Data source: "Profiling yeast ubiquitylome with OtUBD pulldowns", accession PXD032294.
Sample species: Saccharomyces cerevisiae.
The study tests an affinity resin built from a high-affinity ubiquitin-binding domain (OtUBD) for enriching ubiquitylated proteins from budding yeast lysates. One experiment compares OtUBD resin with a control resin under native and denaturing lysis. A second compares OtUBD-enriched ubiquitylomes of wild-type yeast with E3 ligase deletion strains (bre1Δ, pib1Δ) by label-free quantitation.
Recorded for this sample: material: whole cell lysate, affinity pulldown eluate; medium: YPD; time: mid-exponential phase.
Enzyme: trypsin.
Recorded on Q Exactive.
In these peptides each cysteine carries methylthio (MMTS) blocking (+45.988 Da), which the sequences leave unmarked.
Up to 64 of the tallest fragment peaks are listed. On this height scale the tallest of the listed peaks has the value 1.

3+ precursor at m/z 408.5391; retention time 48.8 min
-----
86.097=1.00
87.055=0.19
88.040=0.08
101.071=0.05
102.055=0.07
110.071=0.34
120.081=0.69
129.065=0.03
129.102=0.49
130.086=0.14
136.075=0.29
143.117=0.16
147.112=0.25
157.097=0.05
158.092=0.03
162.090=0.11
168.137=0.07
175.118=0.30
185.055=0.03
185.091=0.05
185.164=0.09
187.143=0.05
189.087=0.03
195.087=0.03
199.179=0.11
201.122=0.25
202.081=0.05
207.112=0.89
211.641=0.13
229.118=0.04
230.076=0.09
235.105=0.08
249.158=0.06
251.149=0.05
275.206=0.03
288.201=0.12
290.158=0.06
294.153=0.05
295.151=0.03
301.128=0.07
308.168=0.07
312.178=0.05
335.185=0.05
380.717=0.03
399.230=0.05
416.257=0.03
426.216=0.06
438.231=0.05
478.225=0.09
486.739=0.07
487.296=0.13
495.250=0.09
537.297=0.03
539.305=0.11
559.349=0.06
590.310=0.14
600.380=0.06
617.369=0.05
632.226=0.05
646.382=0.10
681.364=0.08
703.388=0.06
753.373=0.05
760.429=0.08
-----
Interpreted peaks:
86.097 → immonium L/I
88.040 → immonium D
102.055 → immonium E
110.071 → immonium H
120.081 → immonium F
129.102 → y1-H2O
130.086 → y1-NH3
136.075 → immonium Y
143.117 → a2
147.112 → y1
211.641 → y3++
275.206 → y2
290.158 → b3-H2O
308.168 → b3
537.297 → y4
753.373 → y6
Hits:
1) GLHYSEDFKK | 0.99
Modified residues: none
Monoisotopic mass: 1222.5982 Da
Explained intensity: 46%
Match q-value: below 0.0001
Protein match: Vacuolar ATPase assembly integral membrane protein VPH2 (VPH2, P32341)
Residues: 80-89
Protein's organism: Saccharomyces cerevisiae
Observed mass: 1222.595 Da
Residues whose order the peaks leave open: G1-H3, S5-E6